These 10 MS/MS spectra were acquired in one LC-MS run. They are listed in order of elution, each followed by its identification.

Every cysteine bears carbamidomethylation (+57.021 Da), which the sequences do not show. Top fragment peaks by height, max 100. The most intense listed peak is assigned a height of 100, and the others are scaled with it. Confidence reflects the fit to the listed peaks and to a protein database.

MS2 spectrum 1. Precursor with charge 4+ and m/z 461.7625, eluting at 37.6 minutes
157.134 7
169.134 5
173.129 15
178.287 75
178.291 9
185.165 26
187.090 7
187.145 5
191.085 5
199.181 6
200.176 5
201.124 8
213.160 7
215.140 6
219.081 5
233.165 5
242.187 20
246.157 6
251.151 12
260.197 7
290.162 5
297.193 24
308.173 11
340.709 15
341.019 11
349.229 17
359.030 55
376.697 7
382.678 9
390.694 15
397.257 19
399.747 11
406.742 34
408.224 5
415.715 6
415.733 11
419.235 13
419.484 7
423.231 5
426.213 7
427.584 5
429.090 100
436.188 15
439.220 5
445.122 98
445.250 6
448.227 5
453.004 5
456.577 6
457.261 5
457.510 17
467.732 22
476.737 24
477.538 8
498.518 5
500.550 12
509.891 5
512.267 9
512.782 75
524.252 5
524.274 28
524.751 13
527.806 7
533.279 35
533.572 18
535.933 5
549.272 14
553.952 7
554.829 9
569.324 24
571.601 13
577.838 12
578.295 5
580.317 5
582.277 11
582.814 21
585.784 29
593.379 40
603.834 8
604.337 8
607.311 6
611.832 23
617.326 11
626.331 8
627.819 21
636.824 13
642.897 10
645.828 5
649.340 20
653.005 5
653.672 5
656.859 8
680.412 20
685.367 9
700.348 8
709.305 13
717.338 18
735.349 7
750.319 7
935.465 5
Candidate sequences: {"GLHAYTHATLVSPVHLK": "99%"}
Monoisotopic mass: 1843.0105 Da
Peak assignments:
| m/z | ion |
|---|---|
| 593.379 | y5 |
| 533.279 | b10²⁺ |
| 524.274 | b10-H2O²⁺ |
| 297.193 | y5²⁺ |
| 476.737 | b9²⁺ |
| 467.732 | b9-H2O²⁺ |
| 582.814 | b11²⁺ |
| 242.187 | y2-H2O |
| 680.412 | y6 |
| 397.257 | y3 |
| 340.709 | y6²⁺ |
| 390.694 | b7²⁺ |
| 419.235 | y15⁴⁺ |
| 308.173 | b3 |
| 617.326 | b12-H2O²⁺ |
| 626.331 | b12²⁺ |
| 419.484 | y15⁴⁺ iso1 |
| 426.213 | b8²⁺ |
| 260.197 | y2 |
| 457.261 | precursor-H2O⁴⁺ |
| 290.162 | b3-H2O |

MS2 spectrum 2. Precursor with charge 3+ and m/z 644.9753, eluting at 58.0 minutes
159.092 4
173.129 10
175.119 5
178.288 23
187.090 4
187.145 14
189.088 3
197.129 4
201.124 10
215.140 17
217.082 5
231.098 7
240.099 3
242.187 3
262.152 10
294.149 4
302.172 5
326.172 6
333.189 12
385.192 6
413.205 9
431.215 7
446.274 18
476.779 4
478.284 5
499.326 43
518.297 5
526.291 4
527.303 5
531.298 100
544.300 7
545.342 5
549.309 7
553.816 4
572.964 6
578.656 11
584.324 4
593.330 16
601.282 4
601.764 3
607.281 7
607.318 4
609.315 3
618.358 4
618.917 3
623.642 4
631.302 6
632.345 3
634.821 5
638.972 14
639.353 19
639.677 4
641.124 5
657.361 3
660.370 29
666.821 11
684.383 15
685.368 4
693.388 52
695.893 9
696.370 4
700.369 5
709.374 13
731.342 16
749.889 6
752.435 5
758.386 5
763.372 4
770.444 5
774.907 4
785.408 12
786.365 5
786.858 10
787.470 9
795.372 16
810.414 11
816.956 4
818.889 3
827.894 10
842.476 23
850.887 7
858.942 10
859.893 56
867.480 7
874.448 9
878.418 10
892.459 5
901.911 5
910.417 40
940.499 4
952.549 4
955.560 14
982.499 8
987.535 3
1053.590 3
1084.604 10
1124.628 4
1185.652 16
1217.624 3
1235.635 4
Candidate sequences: {"ITEQEAQEM[Oxidation]VDHLVM[Oxidation]K": "99%"}
Monoisotopic mass: 1931.8969 Da
Peak assignments:
| m/z | ion |
|---|---|
| 859.893 | y14²⁺ |
| 910.417 | y15²⁺ |
| 215.140 | b2 |
| 795.372 | y13²⁺ |
| 731.342 | y12²⁺ |
| 638.972 | precursor-H2O³⁺ |
| 187.145 | a2 |
| 666.821 | y11²⁺ |
| 827.894 | y14-CH4SO²⁺ |
| 786.858 | y13-NH3²⁺ |
| 878.418 | y15-CH4SO²⁺ |
| 607.281 | y15³⁺ |
| 850.887 | y14-H2O²⁺ |
| 631.302 | y10²⁺ |
| 326.172 | b3-H2O |
| 634.821 | y11-CH4SO²⁺ |
| 758.386 | y6 |
| 901.911 | y15-NH3²⁺ |
| 786.365 | y13-H2O²⁺ |
| 763.372 | y13-CH4SO²⁺ |
| 197.129 | b2-H2O |
| 294.149 | y2 |
| 940.499 | y8-CH4SO |
| 623.642 | precursor-CH4SO³⁺ |
| 601.282 | b5 |

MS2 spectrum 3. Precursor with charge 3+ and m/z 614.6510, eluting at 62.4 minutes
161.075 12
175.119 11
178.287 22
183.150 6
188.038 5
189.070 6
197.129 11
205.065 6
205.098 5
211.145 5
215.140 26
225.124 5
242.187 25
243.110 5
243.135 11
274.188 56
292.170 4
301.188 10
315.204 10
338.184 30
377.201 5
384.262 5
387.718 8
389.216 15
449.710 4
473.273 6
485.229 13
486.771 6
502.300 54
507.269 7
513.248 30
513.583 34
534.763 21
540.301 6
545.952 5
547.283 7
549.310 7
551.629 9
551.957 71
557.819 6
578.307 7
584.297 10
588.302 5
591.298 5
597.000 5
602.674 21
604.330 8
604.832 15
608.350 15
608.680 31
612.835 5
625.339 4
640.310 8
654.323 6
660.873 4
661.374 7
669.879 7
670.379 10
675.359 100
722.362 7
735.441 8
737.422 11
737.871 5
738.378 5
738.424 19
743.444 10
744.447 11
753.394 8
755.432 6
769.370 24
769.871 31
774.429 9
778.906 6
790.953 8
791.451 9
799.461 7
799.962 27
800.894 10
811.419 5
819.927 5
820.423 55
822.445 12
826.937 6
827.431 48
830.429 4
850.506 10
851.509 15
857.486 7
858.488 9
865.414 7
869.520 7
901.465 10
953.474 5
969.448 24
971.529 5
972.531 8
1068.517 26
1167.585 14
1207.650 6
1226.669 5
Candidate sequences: {"ATTHLDVCAVVPAAGFGR": "90%"}
Monoisotopic mass: 1840.9254 Da
Peak assignments:
| m/z | ion |
|---|---|
| 675.359 | y7 |
| 338.184 | y7²⁺ |
| 1068.517 | b10 |
| 969.448 | b9 |
| 534.763 | b10²⁺ |
| 1167.585 | b11 |
| 485.229 | b9²⁺ |
| 175.119 | y1 |
| 584.297 | b11²⁺ |
| 774.429 | y8 |
| 387.718 | y8²⁺ |
| 578.307 | y6 |
| 507.269 | y5 |
| 738.378 | b7 |
| 449.710 | b8²⁺ |

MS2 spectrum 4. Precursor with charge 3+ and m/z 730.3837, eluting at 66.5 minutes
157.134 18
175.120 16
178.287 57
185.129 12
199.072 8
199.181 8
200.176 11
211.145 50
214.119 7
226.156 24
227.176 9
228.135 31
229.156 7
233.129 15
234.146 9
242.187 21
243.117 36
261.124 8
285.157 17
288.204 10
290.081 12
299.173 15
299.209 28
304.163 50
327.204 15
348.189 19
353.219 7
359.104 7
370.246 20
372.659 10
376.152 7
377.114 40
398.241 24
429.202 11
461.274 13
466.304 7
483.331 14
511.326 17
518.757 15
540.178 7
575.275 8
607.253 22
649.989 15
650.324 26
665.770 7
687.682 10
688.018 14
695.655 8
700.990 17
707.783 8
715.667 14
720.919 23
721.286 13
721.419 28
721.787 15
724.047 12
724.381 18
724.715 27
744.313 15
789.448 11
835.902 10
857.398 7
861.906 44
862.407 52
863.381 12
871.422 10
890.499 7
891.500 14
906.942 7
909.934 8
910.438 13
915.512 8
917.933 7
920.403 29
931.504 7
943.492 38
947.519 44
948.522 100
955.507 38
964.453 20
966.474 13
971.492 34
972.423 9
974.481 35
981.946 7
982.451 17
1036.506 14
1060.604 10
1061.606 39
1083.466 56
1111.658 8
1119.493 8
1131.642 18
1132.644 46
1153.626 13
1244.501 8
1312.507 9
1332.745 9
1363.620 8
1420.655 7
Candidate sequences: {"KLPKPYVMLFDLHGMDER": "98%"}
Monoisotopic mass: 2188.1173 Da
Peak assignments:
| m/z | ion |
|---|---|
| 862.407 | y14²⁺ iso1 |
| 304.163 | y2 |
| 861.906 | y14²⁺ |
| 943.492 | b16²⁺ |
| 974.481 | y16²⁺ |
| 724.715 | precursor-H2O³⁺ iso1 |
| 650.324 | y16³⁺ iso1 |
| 607.253 | y5 |
| 242.187 | b2 |
| 724.381 | precursor-H2O³⁺ |
| 175.120 | y1 |
| 649.989 | y16³⁺ |
| 744.313 | y6 |
| 688.018 | y17³⁺ iso1 |
| 429.202 | y7²⁺ |
| 687.682 | y17³⁺ |
| 372.659 | y6²⁺ |
| 972.423 | y8 |
| 1332.745 | b11 |
| 1119.493 | y9 |
| 1363.620 | y11 |
| 857.398 | y7 |

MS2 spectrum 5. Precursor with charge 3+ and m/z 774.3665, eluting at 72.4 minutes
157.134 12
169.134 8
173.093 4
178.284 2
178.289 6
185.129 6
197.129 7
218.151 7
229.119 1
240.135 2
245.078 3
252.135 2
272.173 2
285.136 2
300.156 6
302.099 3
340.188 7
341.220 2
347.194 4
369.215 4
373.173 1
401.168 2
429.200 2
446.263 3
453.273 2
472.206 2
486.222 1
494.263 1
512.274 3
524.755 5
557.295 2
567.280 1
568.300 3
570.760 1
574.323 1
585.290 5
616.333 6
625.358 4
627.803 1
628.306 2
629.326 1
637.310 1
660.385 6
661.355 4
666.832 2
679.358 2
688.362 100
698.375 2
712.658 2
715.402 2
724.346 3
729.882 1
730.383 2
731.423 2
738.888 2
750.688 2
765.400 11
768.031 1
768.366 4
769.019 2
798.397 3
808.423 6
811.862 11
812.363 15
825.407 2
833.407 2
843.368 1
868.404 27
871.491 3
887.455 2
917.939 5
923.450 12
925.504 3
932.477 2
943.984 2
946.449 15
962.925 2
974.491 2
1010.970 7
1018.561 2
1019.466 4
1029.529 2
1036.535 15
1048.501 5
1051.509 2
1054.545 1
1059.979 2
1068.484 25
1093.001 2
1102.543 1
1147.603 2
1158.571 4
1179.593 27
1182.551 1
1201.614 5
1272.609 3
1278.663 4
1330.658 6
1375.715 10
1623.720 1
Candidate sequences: {"ALDEGVICDM[Oxidation]FEGHAPYKPR": "99%"}
Monoisotopic mass: 2320.0616 Da
Peak assignments:
| m/z | ion |
|---|---|
| 1036.535 | y9-H2O |
| 812.363 | y13²⁺ |
| 157.134 | a2 |
| 660.385 | y5 |
| 185.129 | b2 |
| 300.156 | b3 |
| 585.290 | b6 |
| 1201.614 | y10 |
| 768.366 | precursor-H2O³⁺ |
| 925.504 | y8 |
| 272.173 | y2 |
| 750.688 | y19³⁺ |
| 1059.979 | y18-H2O²⁺ |
| 731.423 | y6 |
| 557.295 | a6 |
| 698.375 | b7 |
| 429.200 | b4 |
| 1054.545 | y9 |
| 567.280 | b6-H2O |
| 486.222 | b5 |
| 1623.720 | y13 |

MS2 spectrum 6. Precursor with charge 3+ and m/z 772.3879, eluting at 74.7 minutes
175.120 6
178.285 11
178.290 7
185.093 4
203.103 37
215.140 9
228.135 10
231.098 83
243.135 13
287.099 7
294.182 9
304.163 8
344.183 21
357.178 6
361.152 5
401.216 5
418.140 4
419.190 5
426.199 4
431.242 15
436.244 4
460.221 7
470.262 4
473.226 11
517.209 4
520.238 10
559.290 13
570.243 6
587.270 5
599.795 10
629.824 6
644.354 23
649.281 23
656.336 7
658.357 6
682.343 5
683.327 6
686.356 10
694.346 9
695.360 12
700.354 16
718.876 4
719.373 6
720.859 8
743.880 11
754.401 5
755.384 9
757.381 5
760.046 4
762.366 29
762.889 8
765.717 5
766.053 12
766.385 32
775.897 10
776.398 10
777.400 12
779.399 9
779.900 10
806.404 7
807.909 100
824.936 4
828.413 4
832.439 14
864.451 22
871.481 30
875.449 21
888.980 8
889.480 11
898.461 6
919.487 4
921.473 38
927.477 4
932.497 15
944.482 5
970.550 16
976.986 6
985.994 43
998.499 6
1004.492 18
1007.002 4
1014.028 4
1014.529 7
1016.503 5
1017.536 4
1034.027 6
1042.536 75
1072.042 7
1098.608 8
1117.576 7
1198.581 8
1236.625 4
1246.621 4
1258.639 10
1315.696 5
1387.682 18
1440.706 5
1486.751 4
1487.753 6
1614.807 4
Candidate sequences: {"SEKPMLSPQAELELLETDER": "99%"}
Monoisotopic mass: 2314.1362 Da
Peak assignments:
| m/z | ion |
|---|---|
| 985.994 | y17²⁺ |
| 766.385 | precursor-H2O³⁺ |
| 762.366 | y6 |
| 649.281 | y5 |
| 875.449 | y7 |
| 1004.492 | y8 |
| 559.290 | y9²⁺ |
| 777.400 | b14²⁺ |
| 520.238 | y4 |
| 599.795 | b11²⁺ |
| 686.356 | b6 |
| 755.384 | b7-H2O |
| 304.163 | y2 |
| 720.859 | b13²⁺ |
| 762.889 | y13-H2O²⁺ |
| 1198.581 | b11 |
| 806.404 | y14-H2O²⁺ |
| 1117.576 | y9 |
| 656.336 | b12²⁺ |
| 998.499 | b9 |
| 175.120 | y1 |
| 898.461 | b16²⁺ |
| 976.986 | y17-H2O²⁺ |
| 658.357 | a6 |
| 1440.706 | b13 |
| 419.190 | y3 |
| 1246.621 | y10 |
| 426.199 | PQAE internal |
| 824.936 | b15-H2O²⁺ |
Probable second peptide in the scan: TELENLGAVECQVVQGGVHFK, 3+, precursor 772.06. Ions: b2 231.098, y2 294.182, b3 344.183, y3 431.242, b4 473.226, b5 587.270, y6 644.354, b6 700.354, b8 828.413, y8 871.481, b9 927.477, y9 970.550, y10 1098.608, y11 1258.639, y12 1387.682, y13 1486.751, y15 1614.807

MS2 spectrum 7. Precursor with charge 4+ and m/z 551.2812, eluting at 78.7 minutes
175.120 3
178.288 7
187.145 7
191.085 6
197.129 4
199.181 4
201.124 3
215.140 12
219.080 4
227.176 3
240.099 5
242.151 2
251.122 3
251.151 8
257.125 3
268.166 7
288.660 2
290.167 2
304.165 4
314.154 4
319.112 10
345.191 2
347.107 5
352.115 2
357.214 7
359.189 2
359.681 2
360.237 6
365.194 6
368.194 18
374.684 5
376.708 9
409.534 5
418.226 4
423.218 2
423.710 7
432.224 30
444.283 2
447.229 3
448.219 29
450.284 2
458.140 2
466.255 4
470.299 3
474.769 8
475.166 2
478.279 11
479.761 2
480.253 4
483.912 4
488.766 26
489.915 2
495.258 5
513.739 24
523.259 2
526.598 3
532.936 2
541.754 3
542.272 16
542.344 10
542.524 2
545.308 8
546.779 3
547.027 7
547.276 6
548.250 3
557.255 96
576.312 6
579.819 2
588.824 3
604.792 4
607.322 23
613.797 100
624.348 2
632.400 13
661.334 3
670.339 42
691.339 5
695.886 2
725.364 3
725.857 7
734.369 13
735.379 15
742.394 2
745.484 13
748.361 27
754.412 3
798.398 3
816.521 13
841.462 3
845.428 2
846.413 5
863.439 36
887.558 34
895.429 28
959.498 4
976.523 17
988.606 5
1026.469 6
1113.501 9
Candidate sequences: {"LHNIEQQLLSMFGDTDGKR": "99%"}
Monoisotopic mass: 2201.0899 Da
Peak assignments:
| m/z | ion |
|---|---|
| 613.797 | y11²⁺ |
| 557.255 | y10²⁺ |
| 670.339 | y12²⁺ |
| 863.439 | b7 |
| 432.224 | b7²⁺ |
| 448.219 | y8²⁺ |
| 895.429 | y8 |
| 748.361 | y7 |
| 488.766 | b8²⁺ |
| 513.739 | y9²⁺ |
| 607.322 | b5 |
| 368.194 | b6²⁺ |
| 976.523 | b8 |
| 735.379 | b6 |
| 734.369 | y13²⁺ |
| 478.279 | b4 |
| 1113.501 | y10 |
| 251.151 | b2 |
| 545.308 | b9²⁺ |
| 423.710 | b7-NH3²⁺ |
| 725.857 | y13-NH3²⁺ |
| 547.027 | precursor-NH3⁴⁺ |
| 360.237 | y3 |
| 365.194 | b3 |
| 576.312 | y5 |
| 191.085 | SM-CO internal |
| 547.276 | precursor-NH3⁴⁺ iso1 |
| 1026.469 | y9 |
| 409.534 | y11³⁺ |
| 691.339 | y6 |
| 374.684 | y7²⁺ |
| 846.413 | b7-NH3 |
| 304.165 | b5²⁺ |
| 480.253 | b8-NH3²⁺ |
| 219.080 | SM internal |
| 604.792 | y11-H2O²⁺ |
| 959.498 | b8-NH3 |
| 199.181 | LL-CO internal |
| 725.364 | y13-H2O²⁺ |
| 201.124 | LS internal |
| 546.779 | precursor-H2O⁴⁺ |
| 588.824 | b10²⁺ |
| 548.250 | y10-H2O²⁺ |
| 257.125 | QQ internal |
| 227.176 | LL internal |
| 175.120 | y1 |
| 447.229 | y12³⁺ |
| 661.334 | y12-H2O²⁺ |
| 798.398 | y14²⁺ |
| 479.761 | b8-H2O²⁺ |
| 359.189 | b6-H2O²⁺ |
| 423.218 | b7-H2O²⁺ |
| 450.284 | a4 |
| 489.915 | y13³⁺ |
| 845.428 | b7-H2O |
| 242.151 | QL internal |
| 359.681 | b6-NH3²⁺ |
| 579.819 | b10-H2O²⁺ |
| 288.660 | y5²⁺ |

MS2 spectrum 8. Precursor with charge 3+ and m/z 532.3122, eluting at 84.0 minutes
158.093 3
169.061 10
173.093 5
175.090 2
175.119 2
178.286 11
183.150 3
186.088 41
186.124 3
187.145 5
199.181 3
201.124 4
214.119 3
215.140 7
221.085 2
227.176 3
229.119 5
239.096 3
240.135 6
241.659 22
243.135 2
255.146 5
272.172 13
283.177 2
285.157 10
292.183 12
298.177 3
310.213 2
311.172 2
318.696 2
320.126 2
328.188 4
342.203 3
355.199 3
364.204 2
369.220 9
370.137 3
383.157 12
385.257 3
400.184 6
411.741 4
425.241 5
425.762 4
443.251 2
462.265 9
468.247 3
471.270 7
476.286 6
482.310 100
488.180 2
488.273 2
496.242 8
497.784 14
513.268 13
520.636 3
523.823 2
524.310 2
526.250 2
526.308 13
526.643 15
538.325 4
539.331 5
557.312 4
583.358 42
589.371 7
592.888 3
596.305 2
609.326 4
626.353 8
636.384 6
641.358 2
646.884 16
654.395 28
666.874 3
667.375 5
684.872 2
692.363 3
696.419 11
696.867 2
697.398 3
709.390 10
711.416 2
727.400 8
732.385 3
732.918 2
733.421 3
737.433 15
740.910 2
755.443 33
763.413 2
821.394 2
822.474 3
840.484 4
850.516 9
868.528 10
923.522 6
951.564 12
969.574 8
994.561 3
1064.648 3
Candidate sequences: {"ANVDILTLTATPIPR": "99%"}
Monoisotopic mass: 1593.9090 Da
Peak assignments:
| m/z | ion |
|---|---|
| 482.310 | y4 |
| 583.358 | y5 |
| 186.088 | b2 |
| 755.443 | y7 |
| 654.395 | y6 |
| 241.659 | y4²⁺ |
| 646.884 | y12-H2O²⁺ |
| 526.643 | precursor-H2O³⁺ iso1 |
| 737.433 | y7-H2O |
| 513.268 | b5 |
| 272.172 | y2 |
| 526.308 | precursor-H2O³⁺ |
| 383.157 | b4-NH3 |
| 951.564 | y9-H2O |
| 292.183 | y5²⁺ |
| 696.419 | y13-H2O²⁺ |
| 169.061 | b2-NH3 |
| 709.390 | b7-H2O |
| 868.528 | y8 |
| 285.157 | b3 |
| 850.516 | y8-H2O |
| 369.220 | y7-H2O²⁺ |
| 727.400 | b7 |
| 626.353 | b6 |
| 496.242 | b5-NH3 |
| 969.574 | y9 |
| 589.371 | y11-H2O²⁺ |
| 215.140 | LT internal |
| 400.184 | b4 |
| 476.286 | y9-H2O²⁺ |
| 636.384 | y6-H2O |
| 923.522 | b9-H2O |
| 187.145 | LT-CO internal |
| 255.146 | y2-NH3 |
| 229.119 | DI internal |
| 173.093 | TA internal |
| 201.124 | DI-CO internal |
| 328.188 | VDI internal |
| 425.762 | y8-H2O²⁺ |
| 840.484 | b8 |
| 609.326 | b6-NH3 |
| 994.561 | b10-H2O |
| 199.181 | IL-CO internal |
| 1064.648 | y10-H2O |
| 385.257 | y3 |
| 822.474 | b8-H2O |
| 342.203 | DIL internal |
| 227.176 | IL internal |
| 158.093 | a2 |
| 214.119 | NV internal |
| 186.124 | NV-CO internal |
| 283.177 | y5-H2O²⁺ |
| 318.696 | y6-H2O²⁺ |
| 443.251 | DILT internal |
| 175.119 | y1 |

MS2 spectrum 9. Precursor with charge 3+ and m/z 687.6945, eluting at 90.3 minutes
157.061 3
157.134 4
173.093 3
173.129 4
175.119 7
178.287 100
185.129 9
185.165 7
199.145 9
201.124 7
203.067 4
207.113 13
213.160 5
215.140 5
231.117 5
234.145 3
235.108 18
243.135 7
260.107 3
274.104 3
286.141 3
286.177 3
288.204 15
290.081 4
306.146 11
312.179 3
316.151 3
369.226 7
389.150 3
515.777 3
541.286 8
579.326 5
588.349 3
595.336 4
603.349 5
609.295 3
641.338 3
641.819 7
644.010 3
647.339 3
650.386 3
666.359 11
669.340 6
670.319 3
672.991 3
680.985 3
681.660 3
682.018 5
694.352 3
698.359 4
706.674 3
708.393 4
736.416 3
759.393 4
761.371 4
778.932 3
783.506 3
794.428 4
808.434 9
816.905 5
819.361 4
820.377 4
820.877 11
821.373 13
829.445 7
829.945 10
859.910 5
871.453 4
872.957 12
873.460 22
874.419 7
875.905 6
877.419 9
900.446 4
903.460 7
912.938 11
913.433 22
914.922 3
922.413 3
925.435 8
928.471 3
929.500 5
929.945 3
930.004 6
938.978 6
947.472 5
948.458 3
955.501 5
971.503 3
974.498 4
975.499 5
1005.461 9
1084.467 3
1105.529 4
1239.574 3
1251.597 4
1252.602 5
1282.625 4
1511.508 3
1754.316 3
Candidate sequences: {"IAAPTREEIDDALSGLFSR": "90%"}
Monoisotopic mass: 2060.0538 Da
Peak assignments:
| m/z | ion |
|---|---|
| 666.359 | y6 |
| 185.129 | b2 |
| 175.119 | y1 |
| 903.460 | y16²⁺ |
| 641.819 | b12²⁺ |
| 938.978 | y17²⁺ |
| 579.326 | y5 |
| 682.018 | precursor-NH3³⁺ |
| 1282.625 | b12 |
| 157.134 | a2 |
| 698.359 | b13²⁺ |
| 974.498 | y18²⁺ |

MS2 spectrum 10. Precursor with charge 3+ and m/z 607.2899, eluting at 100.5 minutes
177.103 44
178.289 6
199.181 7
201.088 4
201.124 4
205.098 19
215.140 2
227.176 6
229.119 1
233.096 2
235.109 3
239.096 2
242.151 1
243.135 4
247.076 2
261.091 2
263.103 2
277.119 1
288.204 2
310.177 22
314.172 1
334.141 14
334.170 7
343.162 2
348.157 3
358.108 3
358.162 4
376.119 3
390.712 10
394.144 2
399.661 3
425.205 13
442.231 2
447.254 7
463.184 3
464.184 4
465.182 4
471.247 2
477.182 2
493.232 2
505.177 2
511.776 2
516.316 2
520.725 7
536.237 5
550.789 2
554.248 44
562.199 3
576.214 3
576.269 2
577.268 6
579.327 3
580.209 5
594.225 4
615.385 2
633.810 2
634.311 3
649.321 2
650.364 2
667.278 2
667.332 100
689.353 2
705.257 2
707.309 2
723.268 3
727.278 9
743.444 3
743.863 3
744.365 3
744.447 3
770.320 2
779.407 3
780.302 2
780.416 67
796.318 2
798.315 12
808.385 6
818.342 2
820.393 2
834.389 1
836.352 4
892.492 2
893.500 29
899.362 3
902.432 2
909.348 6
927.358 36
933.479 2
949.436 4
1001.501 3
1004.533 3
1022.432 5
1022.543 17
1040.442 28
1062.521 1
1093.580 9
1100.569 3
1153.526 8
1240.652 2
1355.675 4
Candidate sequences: {"GFEMDFAELLLEDYK": "99%"}
Monoisotopic mass: 1818.8386 Da
Peak assignments:
| m/z | ion |
|---|---|
| 667.332 | y5 |
| 780.416 | y6 |
| 177.103 | a2 |
| 554.248 | y4 |
| 927.358 | b8 |
| 893.500 | y7 |
| 1040.442 | b9 |
| 310.177 | y2 |
| 205.098 | b2 |
| 1022.543 | y8 |
| 334.141 | b3 |
| 425.205 | y3 |
| 798.315 | b7 |
| 390.712 | y6²⁺ |
| 727.278 | b6 |
| 1093.580 | y9 |
| 1153.526 | b10 |
| 199.181 | LL-CO internal |
| 447.254 | y7²⁺ |
| 334.170 | y5²⁺ |
| 808.385 | y13²⁺ |
| 909.348 | b8-H2O |
| 227.176 | LL internal |
| 536.237 | y4-H2O |
| 580.209 | b5 |
| 1022.432 | b9-H2O |
| 1355.675 | y11 |
| 201.088 | AE internal |
| 465.182 | b4 |
| 358.162 | LED internal |
| 243.135 | EL internal |
| 744.365 | y12²⁺ iso1 |
| 348.157 | FAE internal |
| 743.863 | y12²⁺ |
| 562.199 | b5-H2O |
| 358.108 | EMD-H2O internal |
| 463.184 | DFAE internal |
| 376.119 | EMD internal |
| 235.109 | DF-CO internal |
| 899.362 | a8 |
| 1004.533 | y8-H2O |
| 471.247 | LLED internal |
| 215.140 | EL-CO internal |
| 649.321 | y5-H2O |
| 1240.652 | y10 |
| 394.144 | MDF internal |
| 233.096 | EM-CO internal |
| 247.076 | MD internal |
| 263.103 | DF internal |
| 261.091 | EM internal |
| 770.320 | a7 |
| 511.776 | y8²⁺ |
| 780.302 | b7-H2O |
| 314.172 | AEL internal |
| 277.119 | FE internal |
Probable second peptide in the scan: DLSEELQILEAGLFSR, 3+, precursor 607.32. Ions: b2 229.119, y5 579.327, y6 650.364, y7 779.407, y8 892.492

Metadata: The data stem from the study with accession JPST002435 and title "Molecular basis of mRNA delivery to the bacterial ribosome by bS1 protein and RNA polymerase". Sample from Escherichia coli. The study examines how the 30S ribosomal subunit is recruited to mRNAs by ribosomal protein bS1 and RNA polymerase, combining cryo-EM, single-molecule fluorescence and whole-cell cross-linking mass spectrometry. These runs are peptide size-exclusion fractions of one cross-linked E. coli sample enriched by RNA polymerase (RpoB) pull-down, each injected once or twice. The sample: fraction: peptide SEC fraction 9. The peptides come from proteins digested with trypsin. Mass spectrometer Orbitrap Fusion Lumos, fragmentation HCD.